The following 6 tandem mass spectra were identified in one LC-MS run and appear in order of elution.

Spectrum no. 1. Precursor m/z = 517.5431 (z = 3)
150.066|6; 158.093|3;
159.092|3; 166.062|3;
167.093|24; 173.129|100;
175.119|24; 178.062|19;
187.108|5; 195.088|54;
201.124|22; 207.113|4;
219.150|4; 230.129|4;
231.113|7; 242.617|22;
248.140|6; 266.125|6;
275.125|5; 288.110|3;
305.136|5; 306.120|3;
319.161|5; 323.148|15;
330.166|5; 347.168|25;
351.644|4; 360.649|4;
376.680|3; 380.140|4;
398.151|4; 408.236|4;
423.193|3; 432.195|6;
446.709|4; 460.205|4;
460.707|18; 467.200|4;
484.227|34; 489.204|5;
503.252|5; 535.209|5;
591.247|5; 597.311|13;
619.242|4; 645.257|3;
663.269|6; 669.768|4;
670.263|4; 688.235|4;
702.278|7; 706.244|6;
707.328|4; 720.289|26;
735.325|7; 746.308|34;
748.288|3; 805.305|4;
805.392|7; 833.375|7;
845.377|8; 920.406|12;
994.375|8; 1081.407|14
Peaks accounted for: 175.12: y1 +R; 347.17: y3 +GD; 484.23: y4 +H; 242.62: y4(2+); 597.31: y5 +L; 746.31: y6 +C[+45.9877]; 845.38: y7 +V; 423.19: y7(2+); 994.38: y8 +C[+45.9877]; 1081.41: y9 +S; 195.09: b2 +GH; 323.15: b3 +Q; 706.24: b6 +FSC[+45.9877]; 158.09: y1-NH3; 467.20: y4-NH3; 669.77: y11-H2O(2+); 670.26: y11-NH3(2+); 305.14: b3-H2O; 306.12: b3-NH3; 688.24: b6-H2O; 167.09: a2; 266.13: internal HQ
First choice: GHQFSC[+45.9877]VC[+45.9877]LHGDR
Match confidence: probable

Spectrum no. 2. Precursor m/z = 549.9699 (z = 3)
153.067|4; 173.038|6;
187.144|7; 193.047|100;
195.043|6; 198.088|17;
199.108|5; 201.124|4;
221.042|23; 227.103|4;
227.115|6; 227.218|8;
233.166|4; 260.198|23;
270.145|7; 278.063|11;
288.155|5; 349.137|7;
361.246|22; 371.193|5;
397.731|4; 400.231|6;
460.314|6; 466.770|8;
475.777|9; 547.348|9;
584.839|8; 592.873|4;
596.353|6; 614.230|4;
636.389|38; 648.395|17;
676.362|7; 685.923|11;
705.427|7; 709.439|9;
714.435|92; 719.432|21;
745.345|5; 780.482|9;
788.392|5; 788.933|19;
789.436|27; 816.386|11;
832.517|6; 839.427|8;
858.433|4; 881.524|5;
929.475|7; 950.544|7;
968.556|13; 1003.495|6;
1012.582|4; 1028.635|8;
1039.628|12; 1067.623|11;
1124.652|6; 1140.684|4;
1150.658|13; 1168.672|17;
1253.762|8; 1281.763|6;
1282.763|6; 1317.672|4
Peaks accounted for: 260.20: y2 +IK; 361.25: y3 +T; 460.31: y4 +V; 547.35: y5 +S; 648.40: y6 +T; 719.43: y7 +A; 832.52: y8 +I; 1028.64: y10 +PV; 592.87: y11(2+) +R; 636.39: y12(2+) +S; 685.92: y13(2+) +V; 714.44: y14(2+) +G; 788.93: y15(2+) +C[+45.9877]; 221.04: b2 +AC[+45.9877]; 278.06: b3 +G; 816.39: b8; 929.48: b9 +I; 1253.76: y12-H2O; 705.43: y14-H2O(2+); 193.05: a2; 788.39: a8; 201.12: internal VT; 270.15: internal TSV-H2O; 288.16: internal TSV; 400.23: internal GVSR; 789.44: y15(2+) iso1
First choice: AC[+45.9877]GVSRPVIATSVTIK
Match confidence: probable

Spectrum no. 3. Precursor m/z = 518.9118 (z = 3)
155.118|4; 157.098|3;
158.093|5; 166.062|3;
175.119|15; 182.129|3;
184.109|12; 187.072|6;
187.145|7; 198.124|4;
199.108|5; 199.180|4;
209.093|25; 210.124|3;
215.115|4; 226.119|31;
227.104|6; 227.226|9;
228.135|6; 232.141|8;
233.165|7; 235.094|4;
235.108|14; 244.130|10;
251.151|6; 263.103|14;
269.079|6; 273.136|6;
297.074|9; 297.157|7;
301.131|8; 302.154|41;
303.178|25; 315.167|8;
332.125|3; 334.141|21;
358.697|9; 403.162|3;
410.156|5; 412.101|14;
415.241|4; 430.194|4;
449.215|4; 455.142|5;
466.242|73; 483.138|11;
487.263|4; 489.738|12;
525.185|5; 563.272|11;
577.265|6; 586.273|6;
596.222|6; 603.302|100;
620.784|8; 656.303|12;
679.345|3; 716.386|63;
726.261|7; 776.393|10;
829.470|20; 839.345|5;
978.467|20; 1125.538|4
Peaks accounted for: 175.12: y1 +R; 232.14: y2 +G; 303.18: y3 +A; 466.24: y4 +Y; 603.30: y5 +H; 302.15: y5(2+); 716.39: y6 +I; 358.70: y6(2+); 829.47: y7 +I; 415.24: y7(2+); 978.47: y8 +C[+45.9877]; 489.74: y8(2+); 1125.54: y9 +F; 563.27: y9(2+); 620.78: y10(2+) +D; 656.30: y11(2+) +A; 244.13: b2 +DK; 315.17: b3 +A; 430.19: b4 +D; 577.27: b5 +F; 726.26: b6 +C[+45.9877]; 839.35: b7 +I; 158.09: y1-NH3; 215.12: y2-NH3; 449.22: y4-NH3; 586.27: y5-NH3; 226.12: b2-H2O; 227.10: b2-NH3; 297.16: b3-H2O; 187.07: internal AD; 235.11: internal YA; 251.15: internal IH; 263.10: internal DF; 269.08: internal FC[+45.9877]-CO; 273.14: internal HY-CO; 297.07: internal FC[+45.9877]; 301.13: internal HY; 334.14: internal ADF; 410.16: internal FC[+45.9877]I; 412.10: internal DFC[+45.9877]; 483.14: internal ADFC[+45.9877]; 525.19: internal DFC[+45.9877]I
First choice: DKADFC[+45.9877]IIHYAGR
Match confidence: probable

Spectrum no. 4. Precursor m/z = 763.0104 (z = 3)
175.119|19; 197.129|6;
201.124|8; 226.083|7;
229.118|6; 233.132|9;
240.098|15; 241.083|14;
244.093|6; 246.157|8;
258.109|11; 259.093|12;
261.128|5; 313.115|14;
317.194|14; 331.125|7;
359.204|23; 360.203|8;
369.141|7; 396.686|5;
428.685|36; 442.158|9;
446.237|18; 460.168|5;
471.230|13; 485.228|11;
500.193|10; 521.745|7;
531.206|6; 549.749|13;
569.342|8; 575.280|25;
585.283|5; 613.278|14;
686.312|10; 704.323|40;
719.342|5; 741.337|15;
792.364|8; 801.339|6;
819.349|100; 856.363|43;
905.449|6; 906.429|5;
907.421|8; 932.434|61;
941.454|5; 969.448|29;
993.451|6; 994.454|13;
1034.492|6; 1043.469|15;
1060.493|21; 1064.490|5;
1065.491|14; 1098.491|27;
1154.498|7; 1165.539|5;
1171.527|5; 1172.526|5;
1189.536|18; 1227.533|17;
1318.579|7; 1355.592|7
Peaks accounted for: 175.12: y1 +R; 246.16: y2 +A; 317.19: y3 +A; 446.24: y4 +E; 575.28: y5 +E; 704.32: y6 +E; 819.35: y7 +D; 932.43: y8 +L; 1060.49: y9 +Q; 1189.54: y10 +E; 1318.58: y11 +E; 500.19: b4; 613.28: b5 +I; 741.34: b6 +Q; 856.36: b7 +D; 428.69: b7(2+); 969.45: b8 +L; 485.23: b8(2+); 1098.49: b9 +E; 549.75: b9(2+); 1227.53: b10 +E; 1355.59: b11 +Q; 686.31: y6-H2O; 801.34: y7-H2O; 1043.47: y9-NH3; 521.75: y9-H2O(2+); 1171.53: y10-H2O; 792.36: b7-CH4SO; 905.45: b8-CH4SO; 1034.49: b9-CH4SO; 585.28: a5; 941.45: a8; 201.12: internal DL-CO; 229.12: internal DL; 240.10: internal EQ-H2O; 241.08: internal EE-H2O; 244.09: internal QD; 258.11: internal EQ; 259.09: internal EE; 1172.53: y10-H2O iso1
First choice: M(+15.99)QSHIQDLEEQLDEEEAAR
Match confidence: confident
Mods: oxidation on M1 | Backbone bonds with an ion: 15 of 18 | Residues whose order the peaks leave open: M1-H4

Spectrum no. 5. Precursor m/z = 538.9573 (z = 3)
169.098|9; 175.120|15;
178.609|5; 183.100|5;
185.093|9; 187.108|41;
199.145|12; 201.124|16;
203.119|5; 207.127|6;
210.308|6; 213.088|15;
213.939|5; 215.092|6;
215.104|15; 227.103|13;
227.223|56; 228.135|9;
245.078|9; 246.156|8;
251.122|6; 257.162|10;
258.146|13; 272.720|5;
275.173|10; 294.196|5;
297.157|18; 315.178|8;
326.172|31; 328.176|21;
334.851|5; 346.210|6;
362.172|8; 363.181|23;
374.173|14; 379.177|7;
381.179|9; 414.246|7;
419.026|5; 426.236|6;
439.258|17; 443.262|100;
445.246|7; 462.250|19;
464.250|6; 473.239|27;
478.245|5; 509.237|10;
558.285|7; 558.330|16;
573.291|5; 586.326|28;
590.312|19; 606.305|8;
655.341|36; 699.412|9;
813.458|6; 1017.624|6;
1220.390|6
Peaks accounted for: 275.17: y2 +QK; 346.21: y3 +A; 443.26: y4 +P; 558.29: y5 +D; 655.34: y6 +P; 328.18: y6(2+); 374.17: b3 +FPE; 473.24: b4 +V; 586.33: b5 +I; 699.41: b6 +I; 813.46: b7 +N; 257.16: y2-H2O; 258.15: y2-NH3; 426.24: y4-NH3; 445.25: a4; 558.33: a5; 297.16: internal PAQ; 326.17: internal PEV; 381.18: internal PDPA; 439.26: internal PEVI; 509.24: internal PDPAQ
First choice: FPEVIINFPDPAQK
Match confidence: confident
Mods: none | Backbone bonds with an ion: 10 of 13 | Residues whose order the peaks leave open: F1-E3, Q13-K14

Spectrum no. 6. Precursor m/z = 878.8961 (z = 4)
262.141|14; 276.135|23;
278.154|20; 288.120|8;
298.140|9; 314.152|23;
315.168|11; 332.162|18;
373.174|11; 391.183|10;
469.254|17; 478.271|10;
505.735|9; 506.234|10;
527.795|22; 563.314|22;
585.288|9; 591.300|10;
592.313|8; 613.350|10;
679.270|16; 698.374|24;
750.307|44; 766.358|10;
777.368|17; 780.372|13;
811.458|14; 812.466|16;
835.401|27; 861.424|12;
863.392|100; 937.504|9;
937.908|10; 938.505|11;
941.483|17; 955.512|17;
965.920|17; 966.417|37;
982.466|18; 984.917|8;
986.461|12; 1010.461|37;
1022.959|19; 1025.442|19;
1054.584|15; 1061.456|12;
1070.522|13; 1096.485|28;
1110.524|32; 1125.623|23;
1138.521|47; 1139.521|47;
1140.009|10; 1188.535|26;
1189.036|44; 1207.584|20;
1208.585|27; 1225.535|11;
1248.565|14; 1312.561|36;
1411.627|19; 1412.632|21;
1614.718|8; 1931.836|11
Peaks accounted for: 278.15: y2 +MK; 478.27: y4 +SI; 592.31: y5 +N; 941.48: y8 +TTF; 1070.52: y9 +E; 1207.58: y10 +H; 965.92: y17(2+); 679.27: b5; 750.31: b6 +A; 863.39: b7 +L; 1010.46: b8 +F; 505.74: b8(2+); 1138.52: b9 +Q; 835.40: a7; 982.47: a8; 1110.52: a9; 298.14: internal PEA; 314.15: internal PSF-H2O; 315.17: internal NSI; 332.16: internal PSF; 506.23: b8(2+) iso1; 966.42: y17(2+) iso1; 1139.52: b9 iso1; 1208.59: y10 iso1
First choice: FRC[+45.9877]PEALFQPSFLGMESC[+45.9877]GIHETTFNSIMK
Match confidence: probable
Likely also present: SPISEALISGVAVVSEAM(+15.99)TGETVEDK [z=3] - 262.14: y2; 391.18: y3; 585.29: b6; 591.30: y5; 698.37: b7; 777.37: y7; 811.46: b8; 955.51: b10; 1025.44: y9; 1054.58: b11; 1096.49: y10; 1125.62: b12; 1225.54: y11; 1312.56: y12; 1411.63: y13

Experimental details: Biological source: Danio rerio. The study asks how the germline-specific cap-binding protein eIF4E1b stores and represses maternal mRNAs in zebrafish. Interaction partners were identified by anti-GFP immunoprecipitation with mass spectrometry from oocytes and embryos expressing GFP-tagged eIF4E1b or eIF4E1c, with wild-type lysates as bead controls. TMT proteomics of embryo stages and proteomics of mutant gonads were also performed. Anti-GFP agarose immunoprecipitation from oocyte or embryo lysates, on-bead tryptic digestion; nanoLC (PepMap C18, 120 min gradient) on Orbitrap Exploris 480 or Orbitrap Eclipse with FAIMS, data-dependent acquisition. For digestion, trypsin was used. The data were collected using HCD fragmentation.